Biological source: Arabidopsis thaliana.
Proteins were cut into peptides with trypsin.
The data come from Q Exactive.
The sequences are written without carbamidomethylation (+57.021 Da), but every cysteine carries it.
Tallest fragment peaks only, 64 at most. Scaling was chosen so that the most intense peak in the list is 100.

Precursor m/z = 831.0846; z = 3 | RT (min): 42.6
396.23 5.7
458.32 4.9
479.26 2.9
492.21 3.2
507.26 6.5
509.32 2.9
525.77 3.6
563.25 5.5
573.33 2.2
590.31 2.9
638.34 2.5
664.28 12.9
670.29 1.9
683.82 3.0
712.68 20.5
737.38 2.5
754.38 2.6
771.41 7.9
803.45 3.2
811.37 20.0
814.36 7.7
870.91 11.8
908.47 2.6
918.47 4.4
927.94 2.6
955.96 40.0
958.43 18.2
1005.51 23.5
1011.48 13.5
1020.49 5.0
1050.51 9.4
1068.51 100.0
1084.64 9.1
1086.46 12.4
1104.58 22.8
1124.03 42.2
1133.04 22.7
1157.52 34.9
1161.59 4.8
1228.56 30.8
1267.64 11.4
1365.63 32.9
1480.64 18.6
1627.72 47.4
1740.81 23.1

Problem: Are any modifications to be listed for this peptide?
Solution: No, nothing to report.

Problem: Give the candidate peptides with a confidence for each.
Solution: IIEPQGLIFDHAAQFFTADDSR 0.99

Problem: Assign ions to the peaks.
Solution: 492.21 -> y4, 563.25 -> y5, 664.28 -> y6, 712.68 -> y19 3+, 811.37 -> y7, 814.36 -> y14 2+, 870.91 -> y15 2+, 955.96 -> y17 2+, 958.43 -> y8, 1011.48 -> y18-NH3 2+, 1068.51 -> y19 2+, 1124.03 -> y20-H2O 2+, 1133.04 -> y20 2+, 1157.52 -> y10, 1228.56 -> y11, 1365.63 -> y12, 1480.64 -> y13, 1627.72 -> y14, 1740.81 -> y15